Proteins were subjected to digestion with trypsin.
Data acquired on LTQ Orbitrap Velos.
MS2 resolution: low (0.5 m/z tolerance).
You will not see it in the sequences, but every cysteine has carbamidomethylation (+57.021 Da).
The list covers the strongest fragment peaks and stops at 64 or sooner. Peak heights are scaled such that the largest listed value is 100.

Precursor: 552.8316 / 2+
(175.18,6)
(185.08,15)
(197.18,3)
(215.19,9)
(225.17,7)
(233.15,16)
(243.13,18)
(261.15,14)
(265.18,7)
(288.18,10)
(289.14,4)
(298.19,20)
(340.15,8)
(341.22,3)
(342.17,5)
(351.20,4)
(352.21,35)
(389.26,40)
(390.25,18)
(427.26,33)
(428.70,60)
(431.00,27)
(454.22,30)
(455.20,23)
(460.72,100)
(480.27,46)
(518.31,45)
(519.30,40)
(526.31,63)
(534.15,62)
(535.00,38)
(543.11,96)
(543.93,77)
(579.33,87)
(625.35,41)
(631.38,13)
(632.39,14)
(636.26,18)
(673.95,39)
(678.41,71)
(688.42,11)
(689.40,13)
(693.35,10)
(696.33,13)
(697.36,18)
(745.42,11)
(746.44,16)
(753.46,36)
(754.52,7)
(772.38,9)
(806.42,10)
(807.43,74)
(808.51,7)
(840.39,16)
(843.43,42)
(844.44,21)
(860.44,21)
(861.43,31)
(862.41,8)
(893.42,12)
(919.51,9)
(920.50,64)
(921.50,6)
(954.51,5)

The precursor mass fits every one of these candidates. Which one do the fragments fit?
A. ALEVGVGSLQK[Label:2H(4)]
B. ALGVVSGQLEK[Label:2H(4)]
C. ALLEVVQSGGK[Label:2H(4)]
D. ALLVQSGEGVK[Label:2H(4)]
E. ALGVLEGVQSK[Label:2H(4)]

C fits best. b and y ions that find a matching peak: 4 for A, 5 for B, 17 for C, 6 for D and 6 for E.

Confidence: 99%
Peak labels: b2 = 185.08, y3 = 265.18, b3 = 298.19, y4 = 352.21, b4 = 427.26, y9^2+ = 460.72, y5 = 480.27, b5 = 526.31, y6 = 579.33, b6 = 625.35, y7 = 678.41, b7 = 753.46, b7 isotope = 754.52, y8 = 807.43, y8 isotope = 808.51, b8 = 840.39, y9 = 920.50, y9 isotope = 921.50, b10 = 954.51